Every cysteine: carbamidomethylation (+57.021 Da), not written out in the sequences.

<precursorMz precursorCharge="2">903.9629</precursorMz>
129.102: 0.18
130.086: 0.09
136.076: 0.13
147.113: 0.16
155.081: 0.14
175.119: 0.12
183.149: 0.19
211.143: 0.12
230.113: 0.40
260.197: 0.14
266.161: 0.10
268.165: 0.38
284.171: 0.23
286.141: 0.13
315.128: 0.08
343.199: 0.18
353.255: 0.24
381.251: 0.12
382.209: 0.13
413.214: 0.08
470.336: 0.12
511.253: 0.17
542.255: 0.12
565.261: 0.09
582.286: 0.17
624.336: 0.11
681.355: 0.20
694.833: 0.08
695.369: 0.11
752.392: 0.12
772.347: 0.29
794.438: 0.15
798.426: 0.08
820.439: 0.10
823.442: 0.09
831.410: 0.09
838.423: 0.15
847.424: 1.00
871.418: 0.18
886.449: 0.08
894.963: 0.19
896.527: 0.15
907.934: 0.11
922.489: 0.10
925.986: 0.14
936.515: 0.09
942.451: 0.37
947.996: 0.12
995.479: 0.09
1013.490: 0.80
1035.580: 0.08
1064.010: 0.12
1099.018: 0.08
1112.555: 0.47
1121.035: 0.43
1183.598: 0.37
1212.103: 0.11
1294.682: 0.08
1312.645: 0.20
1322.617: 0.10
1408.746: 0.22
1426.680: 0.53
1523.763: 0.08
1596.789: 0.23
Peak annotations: 147.113 -> y1, 284.171 -> y2, 413.214 -> y3, 542.255 -> y4, 772.347 -> y6, 871.418 -> y7, 942.451 -> y8, 1013.490 -> y9, 1112.555 -> y10, 1183.598 -> y11, 1312.645 -> y12, 1426.680 -> y13, 1596.789 -> y15, 847.424 -> y16^2+, 211.143 -> b2, 268.165 -> b3, 381.251 -> b4, 624.336 -> b6, 695.369 -> b7, 794.438 -> b8, 936.515 -> b10, 1035.580 -> b11, 1523.763 -> b15, 129.102 -> y1-H2O, 130.086 -> y1-NH3, 266.161 -> y2-H2O, 995.479 -> y9-H2O, 838.423 -> y16-H2O^2+, 183.149 -> a2, 353.255 -> a4, 894.963 -> precursor-H2O^2+, 155.081 -> internal-PG, 315.128 -> internal-NEA, 343.199 -> internal-AAVT, 382.209 -> internal-PGIN, 511.253 -> internal-PGINE, 582.286 -> internal-PGINEA
Peptide: IPGINEAVAAVTEEEHK
Match probability: 0.99
Other contenders: none
Mods: none
Formula: C78H127N21O28
Precursor mass error: -2.6 ppm
Matched intensity: 69%
Bond coverage: 15 of 16
From protein: Cytosolic non-specific dipeptidase (CNDP2, Q96KP4)
Taxon: Homo sapiens
Measured neutral mass: 1805.911 Da
Peptide ends: one end was not made by the enzyme
Residues whose order the peaks leave open: T12-E13

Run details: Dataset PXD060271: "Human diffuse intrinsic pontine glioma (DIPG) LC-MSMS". The sample was obtained from Homo sapiens. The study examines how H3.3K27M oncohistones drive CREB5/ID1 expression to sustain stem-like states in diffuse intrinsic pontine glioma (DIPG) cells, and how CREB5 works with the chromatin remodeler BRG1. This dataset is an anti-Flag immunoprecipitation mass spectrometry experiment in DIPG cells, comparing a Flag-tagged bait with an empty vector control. Sample conditions: material: cells; extract: anti-Flag immunoprecipitation. Protease: trypsin. The spectra come from Q Exactive HF, and fragmentation was by HCD.